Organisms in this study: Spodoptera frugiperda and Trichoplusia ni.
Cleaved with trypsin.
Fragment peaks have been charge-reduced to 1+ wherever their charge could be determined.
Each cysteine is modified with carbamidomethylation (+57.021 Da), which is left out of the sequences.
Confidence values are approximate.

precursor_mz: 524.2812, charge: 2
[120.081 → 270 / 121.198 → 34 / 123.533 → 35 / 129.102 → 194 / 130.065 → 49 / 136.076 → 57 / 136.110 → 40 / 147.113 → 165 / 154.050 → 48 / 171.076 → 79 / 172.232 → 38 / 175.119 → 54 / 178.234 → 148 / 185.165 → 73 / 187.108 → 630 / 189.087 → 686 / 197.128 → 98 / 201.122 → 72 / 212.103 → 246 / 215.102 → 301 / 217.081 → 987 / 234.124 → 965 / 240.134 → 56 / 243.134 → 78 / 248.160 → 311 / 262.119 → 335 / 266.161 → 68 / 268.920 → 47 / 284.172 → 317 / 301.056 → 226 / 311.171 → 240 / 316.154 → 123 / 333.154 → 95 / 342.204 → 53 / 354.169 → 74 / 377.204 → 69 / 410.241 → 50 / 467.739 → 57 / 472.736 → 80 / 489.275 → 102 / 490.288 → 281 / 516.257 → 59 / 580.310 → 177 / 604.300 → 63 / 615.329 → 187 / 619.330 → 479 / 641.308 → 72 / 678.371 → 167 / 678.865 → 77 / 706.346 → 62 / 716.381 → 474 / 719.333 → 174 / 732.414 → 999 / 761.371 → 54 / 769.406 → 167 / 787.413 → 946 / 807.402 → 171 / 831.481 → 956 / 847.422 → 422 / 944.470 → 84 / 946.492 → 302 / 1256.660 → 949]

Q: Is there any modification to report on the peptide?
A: Nope.

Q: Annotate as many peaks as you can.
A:
129.10  y1-H2O+
147.11  y1+
189.09  a2+
217.08  b2+
248.16  y2+
316.15  b3+
342.20  internal EVL
377.20  y3+
490.29  y4+
619.33  y5+
732.41  y6+
831.48  y7+

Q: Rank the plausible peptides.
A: SEVLELETK
Confidence: 0.99

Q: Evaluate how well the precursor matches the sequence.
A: Since the calculated m/z is 524.2821, the error works out to -1.6 ppm.

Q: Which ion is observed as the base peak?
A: m/z 732.414 is labelled y6+, which refers to the last 6 residues (LELETK), charge 1+.